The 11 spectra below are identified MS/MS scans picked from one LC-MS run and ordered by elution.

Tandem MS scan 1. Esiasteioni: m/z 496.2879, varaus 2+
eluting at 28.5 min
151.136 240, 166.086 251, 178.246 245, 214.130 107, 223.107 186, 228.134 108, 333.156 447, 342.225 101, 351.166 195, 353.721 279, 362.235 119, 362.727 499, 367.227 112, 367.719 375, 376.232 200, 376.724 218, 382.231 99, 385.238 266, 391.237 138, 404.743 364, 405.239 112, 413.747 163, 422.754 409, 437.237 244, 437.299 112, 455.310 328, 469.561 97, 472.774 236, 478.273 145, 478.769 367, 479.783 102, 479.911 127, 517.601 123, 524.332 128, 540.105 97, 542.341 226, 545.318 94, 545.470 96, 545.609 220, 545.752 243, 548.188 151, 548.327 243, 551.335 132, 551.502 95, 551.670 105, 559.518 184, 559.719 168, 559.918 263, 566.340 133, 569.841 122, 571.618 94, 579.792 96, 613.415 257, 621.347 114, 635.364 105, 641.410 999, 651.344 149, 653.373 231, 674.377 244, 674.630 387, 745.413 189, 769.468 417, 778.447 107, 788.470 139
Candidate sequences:
1) GRKLSVQGF: almost certain
Bond coverage: 7 of 8 | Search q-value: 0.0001
Annotation: 641.410 is b6; 333.156 is y3-H2O; 769.468 is b7; 404.743 is b8-H2O^2+; 455.310 is b4; 385.238 is b7^2+; 613.415 is a6; 166.086 is y1; 542.341 is b5; 376.724 is b7-NH3^2+; 376.232 is b7-H2O^2+; 351.166 is y3; 223.107 is y2; 413.747 is b8^2+; 524.332 is b5-H2O; 437.299 is b4-H2O; 405.239 is b8-NH3^2+; 778.447 is y7; 214.130 is b2; 342.225 is b3

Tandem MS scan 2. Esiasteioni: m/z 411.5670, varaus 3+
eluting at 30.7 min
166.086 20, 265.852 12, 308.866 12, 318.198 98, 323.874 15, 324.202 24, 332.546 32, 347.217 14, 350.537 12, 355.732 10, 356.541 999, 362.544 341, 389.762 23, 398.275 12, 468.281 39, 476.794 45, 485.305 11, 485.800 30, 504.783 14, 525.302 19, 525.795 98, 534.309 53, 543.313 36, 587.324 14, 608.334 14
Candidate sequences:
1) RRRLQIEDF: highly likely
Bond coverage: 3 of 8 | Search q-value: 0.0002
Annotation: 525.795 is b8-NH3^2+; 534.309 is b8^2+; 476.794 is b7^2+; 468.281 is b7-NH3^2+; 166.086 is y1; 525.302 is b8-H2O^2+; 347.217 is b5-NH3^2+; 355.732 is b5^2+

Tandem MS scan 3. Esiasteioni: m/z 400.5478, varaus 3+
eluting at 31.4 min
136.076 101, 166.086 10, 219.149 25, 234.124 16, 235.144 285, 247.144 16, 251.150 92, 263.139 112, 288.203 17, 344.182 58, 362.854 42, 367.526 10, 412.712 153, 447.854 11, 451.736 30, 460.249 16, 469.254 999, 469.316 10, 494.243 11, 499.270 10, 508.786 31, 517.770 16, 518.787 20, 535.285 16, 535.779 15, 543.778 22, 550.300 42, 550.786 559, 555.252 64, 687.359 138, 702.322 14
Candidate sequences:
1) VYIHHFDRI: almost certain
Bond coverage: 6 of 8 | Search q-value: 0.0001
Annotation: 469.254 is y7^2+; 550.786 is y8^2+; 235.144 is a2; 412.712 is y6^2+; 687.359 is y5; 263.139 is b2; 136.076 is imm. Y; 251.150 is internal-IH; 344.182 is y5^2+; 550.300 is y4; 288.203 is y2; 460.249 is y7-H2O^2+; 367.526 is y8^3+

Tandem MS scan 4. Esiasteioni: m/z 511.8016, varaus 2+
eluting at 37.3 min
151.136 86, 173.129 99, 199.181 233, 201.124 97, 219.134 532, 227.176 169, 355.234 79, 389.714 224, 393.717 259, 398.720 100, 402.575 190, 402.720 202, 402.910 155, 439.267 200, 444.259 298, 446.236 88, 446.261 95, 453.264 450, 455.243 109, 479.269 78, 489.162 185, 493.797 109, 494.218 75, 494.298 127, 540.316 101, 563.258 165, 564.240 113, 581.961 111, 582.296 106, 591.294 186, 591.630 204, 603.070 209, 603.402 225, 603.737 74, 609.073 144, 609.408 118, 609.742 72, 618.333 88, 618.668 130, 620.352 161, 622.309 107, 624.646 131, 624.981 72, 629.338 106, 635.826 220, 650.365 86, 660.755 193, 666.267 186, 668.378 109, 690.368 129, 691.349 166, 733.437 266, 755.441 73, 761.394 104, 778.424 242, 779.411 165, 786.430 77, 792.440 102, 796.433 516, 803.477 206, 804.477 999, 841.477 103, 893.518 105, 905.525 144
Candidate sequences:
1) ILQQHIATV: almost certain
Bond coverage: 7 of 8 | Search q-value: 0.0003
Annotation: 804.477 is b7; 219.134 is y2; 796.433 is y7; 453.264 is b8^2+; 444.259 is b8-H2O^2+; 733.437 is b6; 778.424 is y7-H2O; 199.181 is a2; 389.714 is y7-H2O^2+; 227.176 is b2; 779.411 is y7-NH3; 620.352 is b5; 905.525 is b8; 668.378 is y6; 540.316 is y5; 398.720 is y7^2+; 201.124 is y2-H2O; 446.261 is y8-H2O^2+; 650.365 is y6-H2O; 355.234 is b3

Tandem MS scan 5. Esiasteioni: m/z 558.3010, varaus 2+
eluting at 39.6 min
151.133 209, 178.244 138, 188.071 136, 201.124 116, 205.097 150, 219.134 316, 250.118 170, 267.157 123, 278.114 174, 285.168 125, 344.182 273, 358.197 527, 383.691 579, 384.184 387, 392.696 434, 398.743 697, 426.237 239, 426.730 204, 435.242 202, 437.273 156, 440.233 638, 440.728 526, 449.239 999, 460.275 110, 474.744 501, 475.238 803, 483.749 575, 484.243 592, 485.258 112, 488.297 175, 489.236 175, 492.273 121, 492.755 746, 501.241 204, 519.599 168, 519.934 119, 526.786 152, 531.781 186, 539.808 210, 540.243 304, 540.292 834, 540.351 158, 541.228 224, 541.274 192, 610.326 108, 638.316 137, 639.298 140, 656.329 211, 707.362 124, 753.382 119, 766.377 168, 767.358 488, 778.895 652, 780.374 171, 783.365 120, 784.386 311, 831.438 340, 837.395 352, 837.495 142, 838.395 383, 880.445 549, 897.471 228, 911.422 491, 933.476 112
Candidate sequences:
1) QRHSFQISL: almost certain
Bond coverage: 5 of 8 | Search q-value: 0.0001
Annotation: 449.239 is b7^2+; 492.755 is b8^2+; 440.233 is b7-H2O^2+; 484.243 is b8-NH3^2+; 383.691 is b6-H2O^2+; 483.749 is b8-H2O^2+; 880.445 is b7-NH3; 440.728 is b7-NH3^2+; 767.358 is b6-NH3; 392.696 is b6^2+; 384.184 is b6-NH3^2+; 831.438 is y7; 219.134 is y2; 784.386 is b6; 897.471 is b7; 656.329 is b5; 766.377 is b6-H2O; 639.298 is b5-NH3; 638.316 is b5-H2O; 285.168 is b2; 267.157 is b2-H2O; 201.124 is y2-H2O; 460.275 is y4

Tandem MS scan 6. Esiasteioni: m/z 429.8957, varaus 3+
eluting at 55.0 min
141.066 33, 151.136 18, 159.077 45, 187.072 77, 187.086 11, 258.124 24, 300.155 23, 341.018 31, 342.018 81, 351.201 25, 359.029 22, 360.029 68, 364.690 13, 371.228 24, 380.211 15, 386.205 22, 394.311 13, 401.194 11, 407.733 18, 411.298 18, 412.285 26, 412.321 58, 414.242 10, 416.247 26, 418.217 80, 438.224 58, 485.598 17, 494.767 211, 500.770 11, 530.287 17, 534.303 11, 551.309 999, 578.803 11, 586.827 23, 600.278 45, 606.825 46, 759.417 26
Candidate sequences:
1) GEILFFKDRY: highly likely
Bond coverage: 4 of 9 | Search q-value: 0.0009
Annotation: 551.309 is y8^2+; 494.767 is y7^2+; 187.072 is b2; 438.224 is y6^2+; 606.825 is y9-H2O^2+; 159.077 is a2; 300.155 is b3; 364.690 is y5^2+

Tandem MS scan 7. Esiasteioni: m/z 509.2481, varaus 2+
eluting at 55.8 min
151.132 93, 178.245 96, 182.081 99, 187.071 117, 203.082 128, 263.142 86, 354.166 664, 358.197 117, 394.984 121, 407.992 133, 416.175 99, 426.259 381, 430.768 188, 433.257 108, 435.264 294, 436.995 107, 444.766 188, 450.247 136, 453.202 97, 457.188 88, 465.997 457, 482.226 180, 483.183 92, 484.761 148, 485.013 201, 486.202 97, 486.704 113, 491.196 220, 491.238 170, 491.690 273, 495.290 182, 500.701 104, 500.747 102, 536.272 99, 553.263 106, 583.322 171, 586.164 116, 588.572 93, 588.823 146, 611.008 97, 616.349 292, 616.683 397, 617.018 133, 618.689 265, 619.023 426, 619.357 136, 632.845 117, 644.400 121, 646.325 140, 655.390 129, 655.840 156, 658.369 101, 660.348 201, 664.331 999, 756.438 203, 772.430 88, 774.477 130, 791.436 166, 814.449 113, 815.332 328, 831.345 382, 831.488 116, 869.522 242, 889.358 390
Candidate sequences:
1) YSITAQSTF: highly likely
Bond coverage: 3 of 8 | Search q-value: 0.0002
Annotation: 664.331 is b6; 354.166 is y3; 482.226 is y4; 646.325 is b6-H2O; 553.263 is y5; 536.272 is b5

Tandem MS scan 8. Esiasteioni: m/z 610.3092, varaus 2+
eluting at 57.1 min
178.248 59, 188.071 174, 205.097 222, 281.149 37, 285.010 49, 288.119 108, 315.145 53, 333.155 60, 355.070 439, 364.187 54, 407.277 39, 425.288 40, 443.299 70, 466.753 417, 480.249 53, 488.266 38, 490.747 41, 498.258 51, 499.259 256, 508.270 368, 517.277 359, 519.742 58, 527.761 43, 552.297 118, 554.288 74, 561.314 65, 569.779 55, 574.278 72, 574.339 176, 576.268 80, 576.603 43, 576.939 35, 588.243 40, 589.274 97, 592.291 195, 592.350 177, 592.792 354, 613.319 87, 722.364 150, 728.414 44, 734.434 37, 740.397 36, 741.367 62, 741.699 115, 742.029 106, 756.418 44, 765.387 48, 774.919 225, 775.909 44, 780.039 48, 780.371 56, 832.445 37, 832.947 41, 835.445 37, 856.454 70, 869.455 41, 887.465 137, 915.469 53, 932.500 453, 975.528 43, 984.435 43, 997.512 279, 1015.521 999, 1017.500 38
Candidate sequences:
1) GETPIKNFQW: almost certain
Bond coverage: 7 of 9 | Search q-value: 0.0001
Annotation: 1015.521 is b9; 932.500 is y7; 466.753 is y7^2+; 508.270 is b9^2+; 517.277 is y8^2+; 997.512 is b9-H2O; 499.259 is b9-H2O^2+; 205.097 is y1; 722.364 is y5; 887.465 is b8; 288.119 is b3; 333.155 is y2; 315.145 is y2-H2O; 480.249 is b5-H2O; 915.469 is y7-NH3; 498.258 is b5; 728.414 is internal-PIKNFQ; 869.455 is b8-H2O; 835.445 is y6; 740.397 is b7

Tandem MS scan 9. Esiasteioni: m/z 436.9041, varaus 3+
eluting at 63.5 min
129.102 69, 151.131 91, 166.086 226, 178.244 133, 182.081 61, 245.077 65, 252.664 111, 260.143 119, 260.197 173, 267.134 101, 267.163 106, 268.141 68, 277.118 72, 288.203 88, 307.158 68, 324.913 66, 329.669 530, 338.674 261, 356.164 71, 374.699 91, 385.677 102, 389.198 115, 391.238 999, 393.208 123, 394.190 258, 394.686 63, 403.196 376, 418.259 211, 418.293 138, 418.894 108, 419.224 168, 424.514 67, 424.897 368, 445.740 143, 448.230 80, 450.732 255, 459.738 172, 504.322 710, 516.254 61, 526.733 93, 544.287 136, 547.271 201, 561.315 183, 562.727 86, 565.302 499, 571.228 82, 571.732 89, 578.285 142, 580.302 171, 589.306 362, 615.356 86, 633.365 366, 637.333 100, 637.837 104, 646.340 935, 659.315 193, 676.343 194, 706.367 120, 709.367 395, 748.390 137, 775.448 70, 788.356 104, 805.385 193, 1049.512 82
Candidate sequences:
1) QRYLDELMKL: almost certain
Bond coverage: 7 of 9 | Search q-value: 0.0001
Annotation: 391.238 is y3; 504.322 is y4; 329.669 is b5-H2O^2+; 403.196 is b6^2+; 633.365 is y5; 589.306 is b9^2+; 338.674 is b5^2+; 394.190 is b6-H2O^2+; 450.732 is b7-H2O^2+; 676.343 is b5; 659.315 is b5-NH3; 805.385 is b6; 561.315 is b4; 260.197 is y2; 459.738 is b7^2+; 580.302 is b9-H2O^2+; 748.390 is y6; 544.287 is b4-NH3; 260.143 is internal-MK; 252.664 is y4^2+; 788.356 is b6-NH3; 374.699 is y6^2+; 615.356 is y5-H2O; 1049.512 is b8; 448.230 is b3; 268.141 is b2-NH3; 245.077 is internal-DE; 394.686 is b6-NH3^2+; 516.254 is b8-H2O^2+

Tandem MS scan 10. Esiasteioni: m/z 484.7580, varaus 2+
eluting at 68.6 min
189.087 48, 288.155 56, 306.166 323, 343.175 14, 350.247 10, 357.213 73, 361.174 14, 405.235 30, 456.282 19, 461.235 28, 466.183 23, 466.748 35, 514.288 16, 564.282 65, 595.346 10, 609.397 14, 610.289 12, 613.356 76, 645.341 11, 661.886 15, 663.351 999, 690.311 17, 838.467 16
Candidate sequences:
1) FTPAFVSTV: highly likely
Bond coverage: 2 of 8 | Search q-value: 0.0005
Annotation: 663.351 is b6; 306.166 is y3; 564.282 is b5; 288.155 is y3-H2O; 189.087 is internal-ST; 405.235 is y4; 645.341 is b6-H2O
Probable co-eluting peptide: LLASEVPQL [z=2] - 357.213 is y3; 456.282 is y4; 514.288 is b5; 613.356 is b6; 838.467 is b8

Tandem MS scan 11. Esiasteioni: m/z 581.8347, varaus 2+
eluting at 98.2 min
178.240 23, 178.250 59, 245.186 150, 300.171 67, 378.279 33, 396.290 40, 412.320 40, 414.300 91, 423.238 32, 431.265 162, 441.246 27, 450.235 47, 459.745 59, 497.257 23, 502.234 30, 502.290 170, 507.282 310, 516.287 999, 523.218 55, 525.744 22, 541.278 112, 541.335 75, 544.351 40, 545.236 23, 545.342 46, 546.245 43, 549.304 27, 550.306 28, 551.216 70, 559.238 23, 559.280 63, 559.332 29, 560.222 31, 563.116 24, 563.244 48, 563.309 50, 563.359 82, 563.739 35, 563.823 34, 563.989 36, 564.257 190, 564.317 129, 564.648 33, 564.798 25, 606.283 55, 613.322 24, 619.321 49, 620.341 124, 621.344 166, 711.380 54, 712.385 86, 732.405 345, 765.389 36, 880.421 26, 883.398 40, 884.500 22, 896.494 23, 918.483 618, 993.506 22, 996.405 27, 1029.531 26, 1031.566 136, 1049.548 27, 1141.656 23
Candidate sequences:
1) SRFDLLWLI: almost certain
Bond coverage: 4 of 8 | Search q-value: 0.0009
Annotation: 516.287 is b8^2+; 918.483 is b7; 732.405 is b6; 507.282 is b8-H2O^2+; 431.265 is y3; 245.186 is y2; 1031.566 is b8; 300.171 is internal-LW; 459.745 is b7^2+; 619.321 is b5; 544.351 is y4
Probable co-eluting peptide: SWPGLAVGNLF [z=2] - 450.235 is y4; 541.278 is b5; 549.304 is y5; 620.341 is y6; 711.380 is b7

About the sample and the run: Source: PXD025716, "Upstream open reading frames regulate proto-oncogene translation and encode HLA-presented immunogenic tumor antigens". This one is from Homo sapiens. Conditions of this sample: material: CD34-enriched hematopoietic progenitor cells from mobilized blood; clinical group: benign (no hematological malignancy); extract: HLA class I peptides (W6/32 immunoaffinity); method: nano-LC-MS/MS, Orbitrap Fusion Lumos, CID, positive. These peptides were analyzed without prior protease digestion. MS2 fragmentation method: CID.